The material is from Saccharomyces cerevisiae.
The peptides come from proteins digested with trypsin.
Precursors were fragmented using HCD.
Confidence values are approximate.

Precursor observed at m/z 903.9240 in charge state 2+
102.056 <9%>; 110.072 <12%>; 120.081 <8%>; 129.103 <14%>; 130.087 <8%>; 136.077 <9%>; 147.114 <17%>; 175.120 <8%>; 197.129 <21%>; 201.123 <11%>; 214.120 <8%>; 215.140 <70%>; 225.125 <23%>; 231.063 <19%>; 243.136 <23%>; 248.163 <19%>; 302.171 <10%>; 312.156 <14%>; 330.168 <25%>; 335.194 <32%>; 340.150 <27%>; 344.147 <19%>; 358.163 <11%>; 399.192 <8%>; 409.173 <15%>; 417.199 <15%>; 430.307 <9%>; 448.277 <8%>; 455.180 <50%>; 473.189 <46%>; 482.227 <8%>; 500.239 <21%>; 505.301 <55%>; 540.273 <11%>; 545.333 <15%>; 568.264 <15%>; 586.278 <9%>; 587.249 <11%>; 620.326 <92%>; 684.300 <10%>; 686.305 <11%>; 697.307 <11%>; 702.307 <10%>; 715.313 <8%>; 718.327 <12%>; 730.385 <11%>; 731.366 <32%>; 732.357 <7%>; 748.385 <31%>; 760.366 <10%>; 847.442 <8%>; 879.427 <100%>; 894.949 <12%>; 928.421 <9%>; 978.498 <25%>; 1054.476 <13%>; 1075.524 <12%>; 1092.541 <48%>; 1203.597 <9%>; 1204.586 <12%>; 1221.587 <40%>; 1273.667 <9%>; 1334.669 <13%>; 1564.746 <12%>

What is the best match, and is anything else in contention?
EIDDLENVMQN(deam)GLSTK
Confidence in the match: confident, 99%
Other candidates: none

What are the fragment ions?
[(102.056, "a1"), (129.103, "y1-H2O"), (130.087, "y1-NH3"), (147.114, "y1"), (201.123, "LS internal"), (214.120, "NV internal"), (215.140, "a2"), (225.125, "b2-H2O"), (231.063, "DD internal"), (243.136, "b2"), (248.163, "y2"), (302.171, "LST internal"), (330.168, "a3"), (335.194, "y3"), (340.150, "b3-H2O"), (344.147, "IDD internal"), (358.163, "b3"), (448.277, "y4"), (455.180, "b4-H2O"), (473.189, "b4"), (505.301, "y5"), (568.264, "b5-H2O"), (586.278, "b5"), (620.326, "y6"), (697.307, "b6-H2O"), (715.313, "b6"), (730.385, "y7-H2O"), (731.366, "y7-NH3"), (748.385, "y7"), (879.427, "y8"), (928.421, "b8"), (978.498, "y9"), (1075.524, "y10-NH3"), (1092.541, "y10"), (1221.587, "y11"), (1334.669, "y12"), (1564.746, "y14")]

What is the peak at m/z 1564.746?
The ion y14 accounts for m/z 1564.746: the last 14 residues (DDLENVMQNGLSTK), charge 1+.